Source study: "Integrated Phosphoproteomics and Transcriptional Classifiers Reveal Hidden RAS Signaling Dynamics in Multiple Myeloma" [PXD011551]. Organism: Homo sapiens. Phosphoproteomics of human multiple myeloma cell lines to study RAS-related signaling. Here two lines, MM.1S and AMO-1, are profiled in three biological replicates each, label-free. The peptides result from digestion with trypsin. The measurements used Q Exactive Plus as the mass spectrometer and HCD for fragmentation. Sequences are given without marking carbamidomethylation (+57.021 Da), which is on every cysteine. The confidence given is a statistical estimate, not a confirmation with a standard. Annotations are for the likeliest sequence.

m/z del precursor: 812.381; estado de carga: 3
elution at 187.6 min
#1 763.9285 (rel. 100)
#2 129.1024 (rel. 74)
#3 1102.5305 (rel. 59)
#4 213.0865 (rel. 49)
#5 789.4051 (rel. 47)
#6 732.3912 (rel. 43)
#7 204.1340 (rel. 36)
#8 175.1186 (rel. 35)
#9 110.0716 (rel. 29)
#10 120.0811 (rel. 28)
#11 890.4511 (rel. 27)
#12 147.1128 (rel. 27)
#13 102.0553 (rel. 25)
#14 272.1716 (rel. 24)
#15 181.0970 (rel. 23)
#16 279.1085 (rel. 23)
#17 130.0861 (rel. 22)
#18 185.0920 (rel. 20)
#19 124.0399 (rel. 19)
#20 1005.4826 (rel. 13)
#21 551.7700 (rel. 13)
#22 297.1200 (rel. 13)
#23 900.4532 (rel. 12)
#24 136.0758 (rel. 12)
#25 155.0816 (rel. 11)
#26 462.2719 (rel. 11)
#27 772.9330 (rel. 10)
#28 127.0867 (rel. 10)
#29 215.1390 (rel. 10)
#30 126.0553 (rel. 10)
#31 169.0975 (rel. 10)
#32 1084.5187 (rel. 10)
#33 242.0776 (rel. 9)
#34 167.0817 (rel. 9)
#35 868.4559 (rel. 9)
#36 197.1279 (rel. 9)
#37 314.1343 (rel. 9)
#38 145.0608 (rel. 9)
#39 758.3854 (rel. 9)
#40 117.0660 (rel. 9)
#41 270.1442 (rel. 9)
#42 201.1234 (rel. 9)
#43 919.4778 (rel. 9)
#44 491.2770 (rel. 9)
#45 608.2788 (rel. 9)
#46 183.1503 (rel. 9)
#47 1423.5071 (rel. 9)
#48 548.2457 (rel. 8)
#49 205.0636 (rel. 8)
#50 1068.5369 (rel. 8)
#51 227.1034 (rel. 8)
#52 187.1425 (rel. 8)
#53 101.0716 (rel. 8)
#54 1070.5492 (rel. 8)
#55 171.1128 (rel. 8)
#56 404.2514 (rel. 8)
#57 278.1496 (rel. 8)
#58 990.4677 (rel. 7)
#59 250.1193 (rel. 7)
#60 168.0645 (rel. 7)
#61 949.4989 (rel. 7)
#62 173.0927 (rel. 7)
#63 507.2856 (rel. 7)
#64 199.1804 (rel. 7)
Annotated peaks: y(1) +K 147.11; y(2) +G 204.13; y(4) +SL 404.25; y(5) +S 491.28; y(8) +PGS 732.39; y(9) +G 789.41; y(10) +T 890.45; y(11) +D 1005.48; y(12) +P 1102.53; y(12)^2 551.77; b(2) +GS 145.06; y(1)-H2O 129.10; y(1)-NH3 130.09; y(12)-H2O 1084.52; a(2) 117.07; internal-PDT 314.13; internal-PPGPI 462.27
Likeliest peptide: GSST[+79.9663]PPGPIAALGM[+15.9949]PDTGPGSSSLGK, possible, 60% or GSS[+79.9663]TPPGPIAALGM[+15.9949]PDTGPGSSSLGK, unlikely, 25% or anything else, unlikely, 15%
The peaks do not settle the modification site.